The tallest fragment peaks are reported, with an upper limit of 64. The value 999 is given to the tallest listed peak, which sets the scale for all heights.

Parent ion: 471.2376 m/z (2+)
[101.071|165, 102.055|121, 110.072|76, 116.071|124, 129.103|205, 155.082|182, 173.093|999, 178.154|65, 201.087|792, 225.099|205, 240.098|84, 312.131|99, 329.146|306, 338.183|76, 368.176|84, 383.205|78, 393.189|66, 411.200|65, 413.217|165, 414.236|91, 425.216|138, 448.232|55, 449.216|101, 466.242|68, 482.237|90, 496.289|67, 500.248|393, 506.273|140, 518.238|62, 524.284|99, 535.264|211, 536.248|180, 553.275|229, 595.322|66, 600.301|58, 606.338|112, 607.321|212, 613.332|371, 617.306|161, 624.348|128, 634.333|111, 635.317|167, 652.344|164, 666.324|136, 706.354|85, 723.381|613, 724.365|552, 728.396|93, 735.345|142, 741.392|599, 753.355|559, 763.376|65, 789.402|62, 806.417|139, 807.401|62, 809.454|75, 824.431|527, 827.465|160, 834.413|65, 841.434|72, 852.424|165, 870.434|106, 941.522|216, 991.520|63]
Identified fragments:
mz,ion
101.071,imm Q
102.055,imm E
110.072,imm H
173.093,a2
201.087,b2
225.099,SH internal
312.131,SHS internal
329.146,b3
338.183,LSH internal
368.176,b7-H2O²⁺
411.200,SHSV internal
413.217,y4
425.216,LSHS internal
466.242,QLSH internal
482.237,y5-H2O
500.248,y5
595.322,y6-H2O
613.332,y6
666.324,b6
723.381,y7-H2O
724.365,y7-NH3
735.345,b7-H2O
741.392,y7
753.355,b7
824.431,a8
834.413,b8-H2O
852.424,b8
870.434,y8
Sequence: AEQLSHSVA, near certain
Formula: C39H64N12O15 | Bonds covered: 8 of 8 | Taxon: Homo sapiens | Neutral mass: 940.461 Da

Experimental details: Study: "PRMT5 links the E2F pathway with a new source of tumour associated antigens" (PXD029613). Taxonomy: Homo sapiens. Experimental condition: strain: HCT116; material: colon cancer cells. The workflow contained no protease digestion step. The instrument was Orbitrap Fusion Lumos.